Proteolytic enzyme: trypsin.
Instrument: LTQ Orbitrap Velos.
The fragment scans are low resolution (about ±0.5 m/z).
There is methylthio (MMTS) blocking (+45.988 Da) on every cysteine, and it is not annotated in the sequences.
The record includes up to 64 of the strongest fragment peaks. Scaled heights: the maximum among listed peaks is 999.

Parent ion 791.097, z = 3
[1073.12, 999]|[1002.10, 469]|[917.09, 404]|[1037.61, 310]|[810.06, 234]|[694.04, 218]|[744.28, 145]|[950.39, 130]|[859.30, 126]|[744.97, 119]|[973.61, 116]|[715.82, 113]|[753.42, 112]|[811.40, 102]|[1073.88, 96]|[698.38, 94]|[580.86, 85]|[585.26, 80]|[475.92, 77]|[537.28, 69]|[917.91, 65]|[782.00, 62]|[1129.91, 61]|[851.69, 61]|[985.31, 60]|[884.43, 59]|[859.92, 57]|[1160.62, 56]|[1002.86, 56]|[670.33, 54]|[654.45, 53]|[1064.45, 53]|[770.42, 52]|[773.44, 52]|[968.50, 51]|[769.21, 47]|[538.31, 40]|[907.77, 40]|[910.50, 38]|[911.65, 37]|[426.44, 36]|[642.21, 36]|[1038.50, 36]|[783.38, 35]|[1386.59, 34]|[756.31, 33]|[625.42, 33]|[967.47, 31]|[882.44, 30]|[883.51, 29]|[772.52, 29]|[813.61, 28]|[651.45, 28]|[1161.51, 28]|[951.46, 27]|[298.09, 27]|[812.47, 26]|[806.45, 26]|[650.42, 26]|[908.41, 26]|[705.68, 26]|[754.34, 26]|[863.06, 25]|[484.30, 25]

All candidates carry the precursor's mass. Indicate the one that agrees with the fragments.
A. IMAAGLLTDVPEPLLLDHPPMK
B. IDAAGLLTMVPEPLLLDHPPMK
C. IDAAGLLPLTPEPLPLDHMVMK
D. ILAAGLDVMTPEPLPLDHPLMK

Candidate D, ILAAGLDVMTPEPLPLDHPLMK. b and y ions matched to peaks: 12 for A, 10 for B, 5 for C and 22 for D.

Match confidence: very high, 99%
Annotated peaks: 625.42 y5+; 950.39 y8+; 1160.62 y10+; 580.86 y10++; 1386.59 y12+; 694.04 y12++; 744.28 y13++; 810.06 y14++; 859.30 y15++; 917.09 y16++; 973.61 y17++; 1002.10 y18++; 1037.61 y19++; 1073.12 y20++; 715.82 y20+++; 298.09 b3+; 654.45 b7+; 753.42 b8+; 884.43 b9+; 985.31 b10+; 967.47 b10-H2O+; 754.34 b8+ isotope; 951.46 y8+ isotope; 1161.51 y10+ isotope